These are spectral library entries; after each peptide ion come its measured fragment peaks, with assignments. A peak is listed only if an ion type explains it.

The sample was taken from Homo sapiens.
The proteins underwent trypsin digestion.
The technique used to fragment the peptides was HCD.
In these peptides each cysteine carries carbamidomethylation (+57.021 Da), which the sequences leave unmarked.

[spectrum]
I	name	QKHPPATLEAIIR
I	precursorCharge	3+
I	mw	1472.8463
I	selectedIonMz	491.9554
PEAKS
- 815.494: 15 "y7"
- 743.387: 16 "b7-NH3"
- 742.392: 7 "b7-H2O"
- 714.450: 33 "y6"
- 642.334: 12 "b6-NH3"
- 601.365: 100 "y5"
- 583.358: 13 "y5-H2O"
- 540.825: 23 "y10^2"
- 531.817: 7 "y10-H2O^2"
- 486.277: 10 "prec-NH3^3"
- 480.279: 9 "internal PPATL"
- 472.322: 87 "y4"
- 428.739: 8 "b8-NH3^2"
- 428.243: 9 "b8-H2O^2"
- 401.286: 23 "y3"
- 394.219: 7 "b3"
- 372.199: 8 "b7-NH3^2"
- 321.179: 9 "b6-H2O^2"
- 288.202: 20 "y2"
- 271.175: 8 "y2-NH3"
- 243.133: 7 "internal LE"
- 239.148: 14 "b2-H2O"
- 215.138: 14 "internal TL"
- 187.144: 14 "internal TL-CO"
- 185.127: 9 "internal AI"
- 175.119: 24 "y1"
- 173.092: 6 "internal AT"
- 120.081: 18 "b2-H2O^2"
- 110.071: 27 "H immonium"
- 102.055: 11 "E immonium"
- 101.071: 10 "a1"
Confidence: 0.99